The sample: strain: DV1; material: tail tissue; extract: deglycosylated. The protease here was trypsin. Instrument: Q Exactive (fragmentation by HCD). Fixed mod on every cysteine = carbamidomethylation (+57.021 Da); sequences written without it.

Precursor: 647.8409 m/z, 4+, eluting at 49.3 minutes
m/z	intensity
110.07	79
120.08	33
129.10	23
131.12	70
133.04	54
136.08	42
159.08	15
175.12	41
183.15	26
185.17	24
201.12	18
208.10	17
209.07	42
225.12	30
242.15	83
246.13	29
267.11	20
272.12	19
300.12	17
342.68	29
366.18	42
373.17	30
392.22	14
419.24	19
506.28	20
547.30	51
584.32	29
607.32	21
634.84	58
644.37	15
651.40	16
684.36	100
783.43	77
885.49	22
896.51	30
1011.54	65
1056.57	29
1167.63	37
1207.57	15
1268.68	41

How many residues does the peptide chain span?
22 residues.

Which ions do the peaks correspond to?
m/z 175.12: y1+
m/z 419.24: y3+
m/z 547.30: y4+
m/z 684.36: y5+
m/z 342.68: y5++
m/z 783.43: y6+
m/z 392.22: y6++
m/z 896.51: y7+
m/z 1011.54: y8+
m/z 506.28: y8++
m/z 1167.63: y10+
m/z 584.32: y10++
m/z 1268.68: y11+
m/z 634.84: y11++
m/z 242.15: b2+
m/z 607.32: b5+
m/z 1207.57: b10+
m/z 225.12: b2-NH3+
m/z 159.08: int TG
m/z 267.11: int EH
m/z 272.12: int GVD
m/z 366.18: int VEH
m/z 373.17: int TGVD
m/z 110.07: imm. H
m/z 133.04: imm. C(cam)

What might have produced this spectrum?
LQVEHPITECITGVDIVHQMIR [confident, 99%]

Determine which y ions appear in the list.
y1, y3, y4, y5, y6, y7, y8, y10 and y11.

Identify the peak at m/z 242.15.
Assignment for m/z 242.15: b2+, i.e. the first 2 residues (LQ), charge 1+.